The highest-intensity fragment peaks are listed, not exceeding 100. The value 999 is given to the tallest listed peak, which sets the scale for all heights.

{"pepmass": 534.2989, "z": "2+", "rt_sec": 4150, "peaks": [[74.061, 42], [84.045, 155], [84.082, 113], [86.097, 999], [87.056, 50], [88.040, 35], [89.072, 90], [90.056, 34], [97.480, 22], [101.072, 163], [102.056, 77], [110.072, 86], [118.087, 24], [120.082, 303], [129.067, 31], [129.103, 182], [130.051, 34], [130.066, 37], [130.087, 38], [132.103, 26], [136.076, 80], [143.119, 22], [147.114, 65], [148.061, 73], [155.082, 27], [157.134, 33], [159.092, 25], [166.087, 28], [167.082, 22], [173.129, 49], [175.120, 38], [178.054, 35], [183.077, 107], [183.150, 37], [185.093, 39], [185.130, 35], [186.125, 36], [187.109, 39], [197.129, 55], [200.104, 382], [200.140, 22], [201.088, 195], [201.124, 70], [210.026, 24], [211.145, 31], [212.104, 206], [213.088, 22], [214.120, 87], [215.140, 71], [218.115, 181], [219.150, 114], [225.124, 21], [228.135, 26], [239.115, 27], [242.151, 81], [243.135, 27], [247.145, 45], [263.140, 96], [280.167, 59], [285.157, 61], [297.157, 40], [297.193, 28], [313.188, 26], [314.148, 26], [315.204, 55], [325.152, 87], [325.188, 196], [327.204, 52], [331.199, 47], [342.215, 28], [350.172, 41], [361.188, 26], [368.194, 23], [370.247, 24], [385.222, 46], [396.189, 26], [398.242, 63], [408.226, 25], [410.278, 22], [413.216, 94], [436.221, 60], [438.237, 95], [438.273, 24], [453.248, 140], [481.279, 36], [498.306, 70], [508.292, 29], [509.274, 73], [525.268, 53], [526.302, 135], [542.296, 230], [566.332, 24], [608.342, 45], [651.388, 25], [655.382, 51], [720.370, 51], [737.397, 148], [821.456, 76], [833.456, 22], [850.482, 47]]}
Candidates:
  AQGGVLPNIQA | 0.99
Modified residues: none
Chemical formula: C46H78N14O15
Monoisotopic mass: 1066.5771 Da
Precursor error: +5.7 ppm
Share of listed intensity explained: 52%
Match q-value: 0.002
Neutral mass: 1066.583 Da
Specificity: one end was not made by the enzyme
Matched peaks:
* 84.045 = imm. Q-NH3
* 86.097 = imm. L/I
* 87.056 = imm. N
* 90.056 = y1
* 101.072 = imm. Q
* 183.077 = b2-NH3
* 200.104 = b2
* 201.088 = y2-NH3
* 214.120 = int GGV
* 218.115 = y2
* 239.115 = b3-H2O
* 313.188 = y3-H2O
* 314.148 = b4
* 325.188 = int LPN
* 327.204 = int GGVL
* 331.199 = y3
* 385.222 = a5
* 396.189 = b5-NH3
* 413.216 = b5
* 438.273 = int LPNI
* 453.248 = int PNIQ
* 498.306 = a6
* 508.292 = b6-H2O
* 509.274 = b6-NH3
* 525.268 = y5-NH3
* 526.302 = b6
* 542.296 = y5
* 655.382 = y6
* 720.370 = b8-NH3
* 737.397 = b8
* 833.456 = b9-NH3
* 850.482 = b9

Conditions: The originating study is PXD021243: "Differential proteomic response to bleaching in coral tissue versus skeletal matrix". The sample: organism: Montipora capitata; material: skeletal matrix; treatment: non-bleached. The digesting enzyme was trypsin. Acquisition details: instrument Q Exactive, fragmentation HCD.